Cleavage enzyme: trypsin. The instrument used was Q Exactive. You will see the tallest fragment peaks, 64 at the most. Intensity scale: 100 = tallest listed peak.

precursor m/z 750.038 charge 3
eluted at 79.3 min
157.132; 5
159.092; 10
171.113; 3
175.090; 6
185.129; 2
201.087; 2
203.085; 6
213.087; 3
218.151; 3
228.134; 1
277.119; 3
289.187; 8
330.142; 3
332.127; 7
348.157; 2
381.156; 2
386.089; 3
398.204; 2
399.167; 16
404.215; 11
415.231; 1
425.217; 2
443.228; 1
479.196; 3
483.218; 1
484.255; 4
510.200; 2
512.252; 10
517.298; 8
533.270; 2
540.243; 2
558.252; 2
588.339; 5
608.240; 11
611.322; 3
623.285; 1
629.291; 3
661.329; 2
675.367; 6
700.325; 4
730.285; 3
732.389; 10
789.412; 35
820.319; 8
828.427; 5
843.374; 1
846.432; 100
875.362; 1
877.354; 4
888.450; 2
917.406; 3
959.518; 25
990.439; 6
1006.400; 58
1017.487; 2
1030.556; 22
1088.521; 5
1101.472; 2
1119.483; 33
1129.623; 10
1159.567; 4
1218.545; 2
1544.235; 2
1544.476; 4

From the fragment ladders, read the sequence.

The precursor ion (m/z 750.038, charge 3+) has a neutral mass of 2247.092 Da.

y ladder, read from the C-terminal end, beginning with water plus a proton (19.018):
y2 218.151: +199.133 = a gap that could be A + K
y3 289.187: +71.036 = A
y4 404.215: +115.028 = D
y5 517.298: +113.083 = L/I
y6 588.339: +71.041 = A
y7 675.367: +87.028 = S
y8 732.389: +57.022 = G
y9 789.412: +57.023 = G
y10 846.432: +57.020 = G
y11 959.518: +113.086 = L/I
y12 1030.556: +71.038 = A
y13 1129.623: +99.067 = V
From the final y ion to the full peptide (MH+): 1118.48 = a gap (residues unknown)

b ions read from the N-terminal end; the starting point is a proton (1.007):
b2 203.085: +202.078 = a gap that could be A + M, or D + S, or T + T
b3 332.127: +129.042 = E
b4 479.196: +147.069 = F
b5 608.240: +129.044 = E
b7 820.319: +212.079 = a gap that could be D + P
b8 1006.400: +186.081 = W
b9 1119.483: +113.083 = L/I
b10 1218.545: +99.062 = V

Partial sequence: <202.078>EFE<212.079>WLVALGGGSALDA<199.133>. Mass does not tell L from I, so L stands for either.

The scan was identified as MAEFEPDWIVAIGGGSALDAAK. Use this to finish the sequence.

MA weighs 202.078, for the gap of 202.078.
PD weighs 212.080, for the gap of 212.079.
AK weighs 199.132, for the gap of 199.133.
Calculated mass 2247.088 Da; observed 2247.092 Da.

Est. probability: 99%
Ion assignments: 218.151 y2 | 289.187 y3 | 404.215 y4 | 517.298 y5 | 588.339 y6 | 675.367 y7 | 732.389 y8 | 789.412 y9 | 846.432 y10 | 959.518 y11 | 1030.556 y12 | 1129.623 y13 | 203.085 b2 | 332.127 b3 | 479.196 b4 | 608.240 b5 | 820.319 b7 | 1006.400 b8 | 1119.483 b9 | 1218.545 b10 | 828.427 y10-H2O | 1101.472 b9-H2O | 175.090 a2 | 157.132 AI-CO internal | 171.113 VA internal | 185.129 AI internal | 201.087 AE internal | 213.087 PD internal | 228.134 IGG internal | 277.119 EF internal | 348.157 AEF internal | 399.167 PDW internal | 512.252 PDWI internal | 611.322 PDWIV internal | 159.092 imm. W